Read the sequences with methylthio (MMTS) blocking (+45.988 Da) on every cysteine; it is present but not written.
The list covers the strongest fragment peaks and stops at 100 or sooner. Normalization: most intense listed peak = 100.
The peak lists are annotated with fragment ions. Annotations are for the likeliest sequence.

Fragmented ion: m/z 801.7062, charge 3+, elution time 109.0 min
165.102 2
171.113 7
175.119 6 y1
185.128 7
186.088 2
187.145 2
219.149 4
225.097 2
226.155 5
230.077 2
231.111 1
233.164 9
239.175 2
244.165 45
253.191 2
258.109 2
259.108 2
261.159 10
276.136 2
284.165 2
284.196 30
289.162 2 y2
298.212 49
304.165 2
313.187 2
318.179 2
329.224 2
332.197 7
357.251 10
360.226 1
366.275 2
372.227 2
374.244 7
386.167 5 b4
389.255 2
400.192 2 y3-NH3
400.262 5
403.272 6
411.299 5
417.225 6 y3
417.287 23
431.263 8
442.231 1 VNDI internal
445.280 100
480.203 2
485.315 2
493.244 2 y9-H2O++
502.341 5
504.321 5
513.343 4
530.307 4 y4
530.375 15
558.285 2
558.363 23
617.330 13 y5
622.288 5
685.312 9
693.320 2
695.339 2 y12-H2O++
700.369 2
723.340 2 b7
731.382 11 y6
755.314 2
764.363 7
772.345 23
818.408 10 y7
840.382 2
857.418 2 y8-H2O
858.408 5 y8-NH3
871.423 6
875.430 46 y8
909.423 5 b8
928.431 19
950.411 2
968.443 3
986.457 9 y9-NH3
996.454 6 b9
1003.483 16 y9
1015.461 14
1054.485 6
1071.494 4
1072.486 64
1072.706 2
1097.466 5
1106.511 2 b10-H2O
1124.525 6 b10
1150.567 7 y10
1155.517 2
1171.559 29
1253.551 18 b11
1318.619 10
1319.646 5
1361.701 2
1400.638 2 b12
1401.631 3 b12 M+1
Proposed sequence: GVNDISHWSQEFQGSNSIQNR (99%)
Theoretical neutral mass: 2402.0999 Da | Cleavages seen: 15 of 20 | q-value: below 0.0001 | Source protein: Peroxisomal targeting signal receptor (PEX5, P35056) | Measured neutral mass: 2402.097 Da

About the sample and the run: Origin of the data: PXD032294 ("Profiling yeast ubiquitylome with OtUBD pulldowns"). The sample material stems from Saccharomyces cerevisiae. Experimental condition: material: whole cell lysate, affinity pulldown eluate; medium: YPD; time: mid-exponential phase. Proteins were cut into peptides with trypsin. Instrument | Q Exactive.